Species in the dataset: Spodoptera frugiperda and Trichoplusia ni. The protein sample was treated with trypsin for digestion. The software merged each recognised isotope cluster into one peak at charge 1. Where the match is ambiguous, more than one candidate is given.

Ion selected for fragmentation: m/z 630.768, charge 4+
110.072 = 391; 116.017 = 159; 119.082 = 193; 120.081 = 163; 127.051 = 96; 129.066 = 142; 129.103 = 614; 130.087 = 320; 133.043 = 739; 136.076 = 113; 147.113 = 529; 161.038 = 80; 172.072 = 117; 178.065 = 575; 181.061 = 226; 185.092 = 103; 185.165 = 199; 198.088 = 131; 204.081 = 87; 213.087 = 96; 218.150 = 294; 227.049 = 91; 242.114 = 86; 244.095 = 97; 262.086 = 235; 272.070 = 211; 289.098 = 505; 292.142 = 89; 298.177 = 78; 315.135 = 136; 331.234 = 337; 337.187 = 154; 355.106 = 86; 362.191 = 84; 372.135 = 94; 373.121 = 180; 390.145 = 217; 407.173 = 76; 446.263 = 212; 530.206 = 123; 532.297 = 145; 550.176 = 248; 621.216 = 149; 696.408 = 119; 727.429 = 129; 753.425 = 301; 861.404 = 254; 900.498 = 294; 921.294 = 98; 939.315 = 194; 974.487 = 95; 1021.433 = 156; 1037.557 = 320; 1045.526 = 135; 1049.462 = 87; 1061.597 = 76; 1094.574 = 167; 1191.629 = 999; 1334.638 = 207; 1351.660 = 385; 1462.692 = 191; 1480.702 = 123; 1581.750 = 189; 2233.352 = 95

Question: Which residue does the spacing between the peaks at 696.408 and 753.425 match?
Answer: gap=57.017; residue=glycine (G); residue mass=57.021

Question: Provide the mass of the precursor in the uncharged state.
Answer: 2519.043 Da, from (m/z − 1.00728) × 4.

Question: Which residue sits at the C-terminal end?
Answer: Lysine [K].

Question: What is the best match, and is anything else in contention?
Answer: {"C(cam)QTC(cam)AGNM(ox)TEC(cam)PGHFGHIDLAK": "very strong, 99%"}

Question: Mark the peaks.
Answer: 147.113 (y1 +K), 218.150 (y2 +A), 331.234 (y3 +L), 446.263 (y4 +D), 696.408 (y6 +HI), 753.425 (y7 +G), 900.498 (y8 +F), 1037.557 (y9 +H), 1094.574 (y10 +G), 1191.629 (y11 +P), 1351.660 (y12 +C(cam)), 1480.702 (y13 +E), 1581.750 (y14 +T), 289.098 (b2 +C(cam)Q), 390.145 (b3 +T), 550.176 (b4 +C(cam)), 621.216 (b5 +A), 939.315 (b8 +GNM(ox)), 129.103 (y1-H2O), 130.087 (y1-NH3), 1334.638 (y12-NH3), 1462.692 (y13-H2O), 272.070 (b2-NH3), 372.135 (b3-H2O), 373.121 (b3-NH3), 921.294 (b8-H2O), 133.043 (a1), 129.066 (int. AG), 172.072 (int. GN), 262.086 (int. TC(cam)), 292.142 (int. PGH), 110.072 (immonium H), 120.081 (immonium F)

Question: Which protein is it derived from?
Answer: DNA-directed RNA polymerase subunit (LOC118270285, A0A2H1W8D6, Spodoptera frugiperda), residues 67 to 88; the same sequence is also encoded elsewhere (other genes: 1).

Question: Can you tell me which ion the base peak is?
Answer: Assignment for m/z 1191.629: y11, i.e. the last 11 residues (PGHFGHIDLAK), charge 1+.

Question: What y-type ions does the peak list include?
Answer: y1, y2, y3, y4, y6, y7, y8, y9, y10, y11, y12, y13 and y14.

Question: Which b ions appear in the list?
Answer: b2, b3, b4, b5 and b8.